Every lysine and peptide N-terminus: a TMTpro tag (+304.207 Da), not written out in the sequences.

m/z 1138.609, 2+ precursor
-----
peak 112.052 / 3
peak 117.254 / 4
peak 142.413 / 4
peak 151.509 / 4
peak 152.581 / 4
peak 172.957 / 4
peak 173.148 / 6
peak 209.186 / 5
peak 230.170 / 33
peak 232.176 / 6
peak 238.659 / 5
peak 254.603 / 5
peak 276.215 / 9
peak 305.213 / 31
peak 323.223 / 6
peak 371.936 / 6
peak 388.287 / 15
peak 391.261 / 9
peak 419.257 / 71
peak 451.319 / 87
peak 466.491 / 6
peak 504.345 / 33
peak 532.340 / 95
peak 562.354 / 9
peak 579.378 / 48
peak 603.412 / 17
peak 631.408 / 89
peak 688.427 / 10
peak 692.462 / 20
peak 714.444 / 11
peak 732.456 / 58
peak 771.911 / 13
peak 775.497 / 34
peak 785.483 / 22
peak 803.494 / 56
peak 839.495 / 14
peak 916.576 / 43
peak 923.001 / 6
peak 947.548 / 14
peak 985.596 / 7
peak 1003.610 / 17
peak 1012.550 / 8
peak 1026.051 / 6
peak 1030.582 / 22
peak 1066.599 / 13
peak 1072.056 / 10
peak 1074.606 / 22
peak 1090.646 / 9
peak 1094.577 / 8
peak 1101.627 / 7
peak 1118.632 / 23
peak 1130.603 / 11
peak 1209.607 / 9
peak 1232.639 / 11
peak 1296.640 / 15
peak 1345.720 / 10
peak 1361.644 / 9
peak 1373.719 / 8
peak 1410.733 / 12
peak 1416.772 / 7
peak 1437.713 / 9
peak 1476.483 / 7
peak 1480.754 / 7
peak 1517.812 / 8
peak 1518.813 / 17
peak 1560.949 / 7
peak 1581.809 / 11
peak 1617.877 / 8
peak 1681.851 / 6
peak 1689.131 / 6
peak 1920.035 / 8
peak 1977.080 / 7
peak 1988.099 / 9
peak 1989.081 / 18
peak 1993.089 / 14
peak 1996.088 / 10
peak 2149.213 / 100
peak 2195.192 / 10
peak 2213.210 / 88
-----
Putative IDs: {"NLVTALSDM[+15.9949]GDM[+15.9949]LQK": "very high, 99%"}
PTMs: oxidation on M9 and oxidation on M12
Calculated monoisotopic mass: 2275.2049 Da
Matched intensity: 59%
Backbone bonds with an ion: 12 of 14
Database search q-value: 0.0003
From protein: Collagen alpha-1(XV) chain (Col15a1, O35206)
Residues: 1112-1126
Observed mass: 2275.203 Da
Peak identities:
b2	532.340
b3	631.408
y1	451.319
b1	419.257
b4	732.456
b5	803.494
y2	579.378
b6	916.576
a5	775.497
a2	504.345
cleaved tag	305.213
b8	1118.632
b5-H2O	785.483
y3	692.462
b7	1003.610
a3	603.412
y9-CH4SO	1296.640
y6-CH4SO	947.548
y4	839.495
y12-CH4SO	1581.809
b4-H2O	714.444
y8-CH4SO	1209.607
b11	1437.713
a1	391.261
a8	1090.646
y2-NH3	562.354
b11-CH4SO	1373.719
y7-CH4SO	1094.577
y11-CH4SO	1480.754
b7-H2O	985.596

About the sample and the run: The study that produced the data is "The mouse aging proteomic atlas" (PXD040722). The analysed material came from Mus musculus. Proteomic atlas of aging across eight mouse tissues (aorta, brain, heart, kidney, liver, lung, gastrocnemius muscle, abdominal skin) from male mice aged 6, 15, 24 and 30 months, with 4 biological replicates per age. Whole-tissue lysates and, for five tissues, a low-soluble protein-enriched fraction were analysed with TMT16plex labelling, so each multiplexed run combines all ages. The sample: strain: C57BL/6J; genotype: wild type; mixed in run: ages 6, 15, 24 and 30 months. The digestion used trypsin. MS used: Orbitrap Fusion Lumos.